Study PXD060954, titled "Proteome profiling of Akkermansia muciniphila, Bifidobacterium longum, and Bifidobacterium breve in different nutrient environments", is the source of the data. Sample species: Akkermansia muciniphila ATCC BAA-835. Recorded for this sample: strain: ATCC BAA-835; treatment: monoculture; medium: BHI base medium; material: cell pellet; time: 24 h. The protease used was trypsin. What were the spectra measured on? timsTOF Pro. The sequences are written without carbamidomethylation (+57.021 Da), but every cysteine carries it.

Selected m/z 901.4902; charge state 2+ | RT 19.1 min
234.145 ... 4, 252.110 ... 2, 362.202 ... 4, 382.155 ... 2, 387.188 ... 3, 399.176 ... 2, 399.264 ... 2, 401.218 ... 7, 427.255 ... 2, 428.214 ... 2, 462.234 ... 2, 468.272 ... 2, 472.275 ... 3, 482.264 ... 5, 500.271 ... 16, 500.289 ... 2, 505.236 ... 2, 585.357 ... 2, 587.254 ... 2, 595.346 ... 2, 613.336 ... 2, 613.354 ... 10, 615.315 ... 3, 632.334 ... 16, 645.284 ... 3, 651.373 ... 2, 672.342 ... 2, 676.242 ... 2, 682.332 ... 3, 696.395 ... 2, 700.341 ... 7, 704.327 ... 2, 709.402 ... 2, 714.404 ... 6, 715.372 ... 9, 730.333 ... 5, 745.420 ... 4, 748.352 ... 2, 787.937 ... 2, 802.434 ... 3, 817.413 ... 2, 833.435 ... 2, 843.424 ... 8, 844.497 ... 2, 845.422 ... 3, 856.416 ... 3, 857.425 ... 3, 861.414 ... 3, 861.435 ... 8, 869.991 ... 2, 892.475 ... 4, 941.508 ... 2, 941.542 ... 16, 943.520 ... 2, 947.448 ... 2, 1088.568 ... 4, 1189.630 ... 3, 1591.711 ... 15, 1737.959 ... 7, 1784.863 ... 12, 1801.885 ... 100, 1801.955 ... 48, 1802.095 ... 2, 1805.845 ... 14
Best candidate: IDSALLTM[+15.9949]PVIGNVQSK (prob. 99%)
Modifications: oxidation on M8
Monoisotopic mass: 1800.9655 Da
Mass error: +0.2 ppm
Explained intensity: 30%
Bond coverage: 10 of 16
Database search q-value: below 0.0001
Protein match: Type II secretion system protein (Amuc_1584, B2ULL7)
Order not fixed by the main ion series: I1-A4, G12-V14, S16-K17
Ion assignments:
500.271 → b(5)
632.334 → y(6)
941.542 → y(9)
613.354 → b(6)
861.435 → b(8)
843.424 → b(8)-H2O
714.404 → b(7)
482.264 → b(5)-H2O
1088.568 → y(10)
745.420 → y(7)
362.202 → y(3)
234.145 → y(2)
892.475 → parent-H2O++
1189.630 → y(11)
387.188 → b(4)
472.275 → a(5)
615.315 → y(6)-NH3
595.346 → b(6)-H2O
696.395 → b(7)-H2O
844.497 → y(8)
585.357 → a(6)